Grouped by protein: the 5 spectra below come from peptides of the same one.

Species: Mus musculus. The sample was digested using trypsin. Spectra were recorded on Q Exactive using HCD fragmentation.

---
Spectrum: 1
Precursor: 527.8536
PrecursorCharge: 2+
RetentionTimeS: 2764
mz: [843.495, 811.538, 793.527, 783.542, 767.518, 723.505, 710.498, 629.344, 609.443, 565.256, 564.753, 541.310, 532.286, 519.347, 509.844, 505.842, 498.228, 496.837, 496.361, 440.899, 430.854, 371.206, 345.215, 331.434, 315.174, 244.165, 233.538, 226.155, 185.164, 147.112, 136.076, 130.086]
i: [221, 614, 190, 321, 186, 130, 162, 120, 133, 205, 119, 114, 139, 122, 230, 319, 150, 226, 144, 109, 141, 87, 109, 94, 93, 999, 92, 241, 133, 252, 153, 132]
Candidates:
#1 RLLLITTPK | 99%
What each peak is: 147.112 (y1 +K), 244.165 (y2 +P), 345.215 (y3 +T), 496.361 (b4), 609.443 (b5 +I), 811.538 (b7 +TT), 130.086 (y1-NH3), 226.155 (y2-H2O), 793.527 (b7-H2O), 783.542 (a7)

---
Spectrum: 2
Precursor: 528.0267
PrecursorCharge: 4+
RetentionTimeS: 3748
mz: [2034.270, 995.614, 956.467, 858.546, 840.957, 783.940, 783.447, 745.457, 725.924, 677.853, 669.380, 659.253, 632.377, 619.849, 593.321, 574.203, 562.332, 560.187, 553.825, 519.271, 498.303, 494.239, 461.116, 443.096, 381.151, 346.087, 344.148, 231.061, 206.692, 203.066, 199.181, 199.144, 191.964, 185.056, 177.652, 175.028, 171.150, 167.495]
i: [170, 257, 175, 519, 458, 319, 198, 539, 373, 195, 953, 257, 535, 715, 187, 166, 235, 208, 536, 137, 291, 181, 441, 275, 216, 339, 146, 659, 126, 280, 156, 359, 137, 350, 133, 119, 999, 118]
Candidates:
#1 VVDDDDLVDQHLISELRK | 99%
What each peak is: 632.377 (y5), 745.457 (y6 +I), 858.546 (y7 +L), 995.614 (y8 +H), 498.303 (y8 2+), 562.332 (y9 2+ +Q), 619.849 (y10 2+ +D), 669.380 (y11 2+ +V), 725.924 (y12 2+ +L), 783.447 (y13 2+ +D), 840.957 (y14 2+ +D), 199.144 (b2 +VV), 659.253 (b6), 553.825 (y9-NH3 2+), 171.150 (a2), 203.066 (int. DD-CO), 231.061 (int. DD), 344.148 (int. DDL), 346.087 (int. DDD), 381.151 (int. DQH), 461.116 (int. DDDD), 494.239 (int. DQHL)

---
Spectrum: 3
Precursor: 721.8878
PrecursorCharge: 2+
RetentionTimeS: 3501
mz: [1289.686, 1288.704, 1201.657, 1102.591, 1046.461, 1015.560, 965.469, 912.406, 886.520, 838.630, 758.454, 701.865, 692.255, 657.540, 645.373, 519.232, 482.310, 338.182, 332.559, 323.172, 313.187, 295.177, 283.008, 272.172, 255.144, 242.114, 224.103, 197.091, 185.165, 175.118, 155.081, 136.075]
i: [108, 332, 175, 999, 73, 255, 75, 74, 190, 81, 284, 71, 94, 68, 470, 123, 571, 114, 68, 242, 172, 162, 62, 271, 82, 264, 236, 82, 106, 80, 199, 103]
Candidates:
#1 GPSVSEQLYPLPR | 99%
What each peak is: 175.118 (y1 +R), 272.172 (y2 +P), 482.310 (y4 +PL), 645.373 (y5 +Y), 758.454 (y6 +L), 886.520 (y7 +Q), 1015.560 (y8 +E), 1102.591 (y9 +S), 1201.657 (y10 +V), 1288.704 (y11 +S), 155.081 (b2 +GP), 242.114 (b3 +S), 255.144 (y2-NH3), 224.103 (b3-H2O), 323.172 (b4-H2O), 136.075 (immonium Y)

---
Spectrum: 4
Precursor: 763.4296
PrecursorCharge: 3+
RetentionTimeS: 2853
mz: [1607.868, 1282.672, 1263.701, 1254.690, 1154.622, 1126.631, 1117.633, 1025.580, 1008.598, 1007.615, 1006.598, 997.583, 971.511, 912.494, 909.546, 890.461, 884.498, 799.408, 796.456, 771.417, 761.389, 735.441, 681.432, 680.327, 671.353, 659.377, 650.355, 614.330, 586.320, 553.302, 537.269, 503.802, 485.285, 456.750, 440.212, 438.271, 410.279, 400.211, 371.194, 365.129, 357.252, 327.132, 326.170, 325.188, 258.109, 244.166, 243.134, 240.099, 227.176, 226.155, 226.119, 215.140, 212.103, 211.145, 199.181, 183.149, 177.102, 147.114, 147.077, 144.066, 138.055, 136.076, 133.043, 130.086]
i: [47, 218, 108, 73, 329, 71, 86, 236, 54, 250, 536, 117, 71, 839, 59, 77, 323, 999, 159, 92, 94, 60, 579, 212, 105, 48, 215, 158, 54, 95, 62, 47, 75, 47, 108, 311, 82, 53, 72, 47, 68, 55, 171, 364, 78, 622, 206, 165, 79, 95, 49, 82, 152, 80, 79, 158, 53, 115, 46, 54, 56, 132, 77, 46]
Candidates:
#1 RITNEGQILEQPLDPNLIPK | 99%
What each peak is: 147.114 (y1 +K), 244.166 (y2 +P), 357.252 (y3 +I), 681.432 (y6 +PNL), 796.456 (y7 +D), 909.546 (y8 +L), 1006.598 (y9 +P), 503.802 (y9 2+), 1263.701 (y11 +EQ), 485.285 (b4), 614.330 (b5 +E), 671.353 (b6 +G), 799.408 (b7 +Q), 400.211 (b7 2+), 912.494 (b8 +I), 456.750 (b8 2+), 1025.580 (b9 +L), 1154.622 (b10 +E), 1282.672 (b11 +Q), 130.086 (y1-NH3), 226.155 (y2-H2O), 1117.633 (y10-NH3), 771.417 (a7), 884.498 (a8), 997.583 (a9), 1126.631 (a10), 1254.690 (a11), 183.149 (int. PL-CO), 199.181 (int. IL-CO), 211.145 (int. PL), 212.103 (int. PN), 215.140 (int. IT), 226.119 (int. QP), 227.176 (int. IL), 240.099 (int. EQ-H2O), 243.134 (int. LE), 258.109 (int. EQ), 325.188 (int. PNL), 326.170 (int. PLD), 327.132 (int. DPN), 371.194 (int. LEQ), 438.271 (int. PNLI), 537.269 (int. PLDPN), 650.355 (int. PLDPNL)

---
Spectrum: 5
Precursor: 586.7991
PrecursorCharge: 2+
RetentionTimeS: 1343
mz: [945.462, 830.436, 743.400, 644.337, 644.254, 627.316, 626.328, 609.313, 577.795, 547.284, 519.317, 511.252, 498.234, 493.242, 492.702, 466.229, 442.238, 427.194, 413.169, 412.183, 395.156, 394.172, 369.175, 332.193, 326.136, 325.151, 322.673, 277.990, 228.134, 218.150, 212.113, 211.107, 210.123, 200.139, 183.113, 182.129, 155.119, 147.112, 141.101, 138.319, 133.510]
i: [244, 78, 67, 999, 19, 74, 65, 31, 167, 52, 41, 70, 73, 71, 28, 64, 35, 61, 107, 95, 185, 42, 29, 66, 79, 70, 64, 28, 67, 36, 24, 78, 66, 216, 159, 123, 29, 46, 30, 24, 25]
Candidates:
#1 QVDSVPSQNAK | 99%
What each peak is: 147.112 (y1 +K), 218.150 (y2 +A), 332.193 (y3 +N), 547.284 (y5 +SQ), 644.337 (y6 +P), 322.673 (y6 2+), 743.400 (y7 +V), 830.436 (y8 +S), 945.462 (y9 +D), 228.134 (b2 +QV), 442.238 (y4-H2O), 626.328 (y6-H2O), 627.316 (y6-NH3), 210.123 (b2-H2O), 211.107 (b2-NH3), 325.151 (b3-H2O), 326.136 (b3-NH3), 412.183 (b4-H2O), 413.169 (b4-NH3), 511.252 (b5-H2O), 200.139 (a2), 577.795 (precursor-H2O 2+), 427.194 (int. PSQN)

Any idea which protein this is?
Coiled-coil domain-containing protein 80 (Ccdc80, Q8R2G6).

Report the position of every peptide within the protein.
RITNEGQILEQPLDPNLIPK (202-221), GPSVSEQLYPLPR (408-420), QVDSVPSQNAK (524-534), RLLLITTPK (623-631), VVDDDDLVDQHLISELRK (685-702).

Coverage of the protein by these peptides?
71 of 949 residues, which is 7%.